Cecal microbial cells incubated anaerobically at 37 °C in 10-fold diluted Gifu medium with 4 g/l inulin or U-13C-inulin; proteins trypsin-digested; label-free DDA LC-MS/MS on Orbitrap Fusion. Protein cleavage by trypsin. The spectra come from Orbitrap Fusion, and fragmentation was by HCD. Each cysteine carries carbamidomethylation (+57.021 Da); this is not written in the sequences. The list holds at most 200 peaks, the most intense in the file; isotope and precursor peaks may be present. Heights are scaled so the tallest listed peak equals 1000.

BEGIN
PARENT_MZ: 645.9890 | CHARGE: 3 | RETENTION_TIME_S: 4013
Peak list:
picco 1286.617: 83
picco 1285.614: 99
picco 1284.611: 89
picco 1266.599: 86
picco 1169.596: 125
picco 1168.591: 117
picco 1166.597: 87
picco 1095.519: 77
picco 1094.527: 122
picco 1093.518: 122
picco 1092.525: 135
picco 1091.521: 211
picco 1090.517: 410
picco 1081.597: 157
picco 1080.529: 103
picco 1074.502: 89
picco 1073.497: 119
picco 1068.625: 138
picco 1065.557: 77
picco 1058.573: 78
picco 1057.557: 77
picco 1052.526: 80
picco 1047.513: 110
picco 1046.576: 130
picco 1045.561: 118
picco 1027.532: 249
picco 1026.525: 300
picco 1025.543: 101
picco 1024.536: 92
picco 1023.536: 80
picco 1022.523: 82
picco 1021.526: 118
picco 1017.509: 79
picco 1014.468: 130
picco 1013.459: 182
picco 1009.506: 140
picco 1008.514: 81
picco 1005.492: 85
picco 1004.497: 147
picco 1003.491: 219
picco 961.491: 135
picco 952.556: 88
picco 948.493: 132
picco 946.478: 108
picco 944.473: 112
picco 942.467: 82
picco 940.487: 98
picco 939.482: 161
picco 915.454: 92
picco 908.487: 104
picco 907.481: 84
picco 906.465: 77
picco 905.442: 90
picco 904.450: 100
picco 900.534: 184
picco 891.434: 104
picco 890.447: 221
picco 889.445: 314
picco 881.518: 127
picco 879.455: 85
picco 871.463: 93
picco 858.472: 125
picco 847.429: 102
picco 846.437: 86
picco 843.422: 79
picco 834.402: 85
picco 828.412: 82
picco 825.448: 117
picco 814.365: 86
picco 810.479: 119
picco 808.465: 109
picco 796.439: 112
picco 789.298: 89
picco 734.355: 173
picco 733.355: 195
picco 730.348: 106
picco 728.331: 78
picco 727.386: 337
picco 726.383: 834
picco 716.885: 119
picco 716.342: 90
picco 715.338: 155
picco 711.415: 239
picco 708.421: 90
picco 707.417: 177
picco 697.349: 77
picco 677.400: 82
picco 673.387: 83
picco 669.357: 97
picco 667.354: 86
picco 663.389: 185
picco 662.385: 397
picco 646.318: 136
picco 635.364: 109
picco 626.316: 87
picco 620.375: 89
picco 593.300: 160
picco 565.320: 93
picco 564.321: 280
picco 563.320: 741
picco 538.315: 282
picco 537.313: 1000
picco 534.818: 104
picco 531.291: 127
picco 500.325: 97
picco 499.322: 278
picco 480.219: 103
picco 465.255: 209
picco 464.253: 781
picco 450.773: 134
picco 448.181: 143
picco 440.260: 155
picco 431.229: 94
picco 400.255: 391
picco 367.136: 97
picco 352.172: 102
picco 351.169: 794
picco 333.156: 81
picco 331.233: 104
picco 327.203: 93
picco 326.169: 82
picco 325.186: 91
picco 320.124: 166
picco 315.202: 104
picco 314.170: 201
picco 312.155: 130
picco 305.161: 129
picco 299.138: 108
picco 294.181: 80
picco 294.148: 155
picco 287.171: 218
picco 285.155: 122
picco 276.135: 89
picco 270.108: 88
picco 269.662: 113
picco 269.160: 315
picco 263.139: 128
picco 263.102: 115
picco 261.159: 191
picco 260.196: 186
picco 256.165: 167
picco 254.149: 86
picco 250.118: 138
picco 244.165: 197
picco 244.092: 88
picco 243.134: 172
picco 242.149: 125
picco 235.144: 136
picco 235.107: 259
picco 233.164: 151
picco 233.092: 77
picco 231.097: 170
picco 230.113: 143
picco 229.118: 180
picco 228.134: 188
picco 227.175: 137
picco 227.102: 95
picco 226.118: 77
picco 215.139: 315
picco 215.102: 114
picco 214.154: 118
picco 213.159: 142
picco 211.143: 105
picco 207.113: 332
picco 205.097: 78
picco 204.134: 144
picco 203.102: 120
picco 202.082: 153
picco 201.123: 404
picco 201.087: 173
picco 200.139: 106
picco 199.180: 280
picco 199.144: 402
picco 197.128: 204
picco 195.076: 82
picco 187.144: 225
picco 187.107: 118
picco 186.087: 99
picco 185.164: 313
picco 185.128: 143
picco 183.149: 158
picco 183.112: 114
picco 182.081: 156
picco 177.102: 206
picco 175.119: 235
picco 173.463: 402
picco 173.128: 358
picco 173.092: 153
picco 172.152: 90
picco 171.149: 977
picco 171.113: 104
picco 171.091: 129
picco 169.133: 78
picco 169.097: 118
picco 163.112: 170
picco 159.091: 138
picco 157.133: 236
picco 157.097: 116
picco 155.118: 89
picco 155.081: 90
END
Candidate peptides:
1. VVGAGFDSLSNYYVLGM[Oxidation]K (very high)
Formula: C88H134N20O27S
Calculated monoisotopic mass: 1934.9448 Da
Intensity explained: 37%
Bond coverage: 13 of 17
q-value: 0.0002
Measured neutral mass: 1934.945 Da
Order taken from the database: G5-F6, D7-S8, M17-K18
Peak labels: {"294.15": "y2", "351.17": "y3", "464.25": "y4", "563.32": "y5", "726.38": "y6", "889.45": "y7", "1003.49": "y8", "1090.52": "y9", "199.14": "b2", "256.17": "b3", "327.20": "b4", "531.29": "b6", "733.36": "b8", "846.44": "b9", "1047.51": "b11", "276.14": "y2-18", "287.17": "y3-64", "333.16": "y3-18", "400.26": "y4-64", "499.32": "y5-64", "662.39": "y6-64", "825.45": "y7-64", "1026.53": "y9-64", "1073.50": "y9-17", "593.30": "y10-18^2", "715.34": "b8-18", "915.45": "b10-18", "171.15": "a2", "186.09": "internal-GAG", "228.13": "internal-VGA", "285.16": "internal-VGAG", "320.12": "internal-GFD", "172.15": "a2 isotope", "352.17": "y3 isotope", "465.26": "y4 isotope", "500.33": "y5-64 isotope", "564.32": "y5 isotope", "565.32": "y5 2nd isotope", "663.39": "y6-64 isotope", "716.34": "b8-18 isotope", "727.39": "y6 isotope", "734.36": "b8 isotope", "890.45": "y7 isotope", "1004.50": "y8 isotope", "1005.49": "y8 2nd isotope", "1027.53": "y9-64 isotope", "1074.50": "y9-17 isotope", "1091.52": "y9 isotope", "1092.53": "y9 2nd isotope"}